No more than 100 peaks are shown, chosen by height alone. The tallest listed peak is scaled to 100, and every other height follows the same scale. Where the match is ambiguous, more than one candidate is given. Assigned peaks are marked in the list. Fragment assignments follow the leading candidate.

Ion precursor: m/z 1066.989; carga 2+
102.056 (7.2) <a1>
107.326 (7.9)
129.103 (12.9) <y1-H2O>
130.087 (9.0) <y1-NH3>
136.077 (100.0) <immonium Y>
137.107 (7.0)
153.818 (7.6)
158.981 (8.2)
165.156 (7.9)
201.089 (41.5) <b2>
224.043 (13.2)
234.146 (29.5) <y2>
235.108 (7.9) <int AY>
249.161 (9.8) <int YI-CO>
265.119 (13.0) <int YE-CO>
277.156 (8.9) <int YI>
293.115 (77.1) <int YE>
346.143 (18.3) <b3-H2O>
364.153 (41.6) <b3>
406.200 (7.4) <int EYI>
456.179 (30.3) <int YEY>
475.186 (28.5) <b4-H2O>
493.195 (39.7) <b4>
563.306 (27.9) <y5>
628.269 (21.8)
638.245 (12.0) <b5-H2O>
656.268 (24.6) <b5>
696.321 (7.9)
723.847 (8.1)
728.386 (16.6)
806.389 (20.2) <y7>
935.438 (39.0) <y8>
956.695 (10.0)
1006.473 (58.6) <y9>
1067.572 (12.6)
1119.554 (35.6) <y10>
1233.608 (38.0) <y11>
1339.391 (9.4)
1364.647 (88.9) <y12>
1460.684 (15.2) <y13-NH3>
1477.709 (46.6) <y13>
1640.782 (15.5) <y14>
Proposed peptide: EAYEYIMNLAENETDLSK
Estimated probability: 99%
PTMs: none; Chemical formula: C92H141N21O35S; Calculated monoisotopic mass: 2131.9620 Da; Share of listed intensity explained: 87%; Cleavages seen: 12 of 17; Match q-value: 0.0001; From protein: Chemotaxis protein CheV (cheV, P37599); Protein positions: 210-227; Organism: Bacillus subtilis; Order not shown by the fragments: E1-A2, N12-E13, T14-L16, S17-K18

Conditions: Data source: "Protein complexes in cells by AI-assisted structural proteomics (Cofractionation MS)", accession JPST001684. The biological source of the sample is Bacillus subtilis subsp. subtilis str. 168. Recorded for this sample: strain: 168. The protease here was trypsin. Analysis was carried out on Q Exactive.